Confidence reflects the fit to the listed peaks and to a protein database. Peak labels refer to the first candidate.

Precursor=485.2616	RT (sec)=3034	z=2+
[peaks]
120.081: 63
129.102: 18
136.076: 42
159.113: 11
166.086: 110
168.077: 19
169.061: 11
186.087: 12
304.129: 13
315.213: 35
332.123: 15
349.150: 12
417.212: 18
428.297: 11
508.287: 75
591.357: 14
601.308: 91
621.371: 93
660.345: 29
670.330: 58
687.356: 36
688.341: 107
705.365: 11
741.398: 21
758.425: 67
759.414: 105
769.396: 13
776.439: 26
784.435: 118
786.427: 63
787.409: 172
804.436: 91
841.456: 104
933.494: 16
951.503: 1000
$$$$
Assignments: [(120.081, "immonium F"), (136.076, "immonium Y"), (166.086, "y1"), (168.077, "b2-H2O"), (169.061, "b2-NH3"), (186.087, "b2"), (332.123, "b3-NH3"), (349.150, "b3"), (508.287, "y4"), (601.308, "b5-NH3"), (621.371, "y5"), (687.356, "b6-H2O"), (688.341, "b6-NH3"), (705.365, "b6"), (776.439, "a7"), (784.435, "y6"), (786.427, "b7-H2O"), (787.409, "b7-NH3"), (804.436, "b7"), (841.456, "y7")]
First choice: QGYLRSVF (secure, 99%)
Mass error: +0.7 ppm; Share of listed intensity explained: 47%; Bond coverage: 6 of 7; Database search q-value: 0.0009; Protein match: Large ribosomal subunit protein eL6 (RPL6, Q02878); Location: 268-275; Neutral mass: 968.509 Da

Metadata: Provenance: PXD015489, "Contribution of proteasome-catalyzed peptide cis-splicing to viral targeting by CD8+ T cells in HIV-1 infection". The specimen is from Homo sapiens. Sample conditions: strain: C8166; material: T cell line cells; treatment: uninfected; extract: HLA class I-bound peptides (W6/32 immunoprecipitation). No enzymatic digestion preceded the measurement of these peptides. The data come from Orbitrap Fusion Lumos.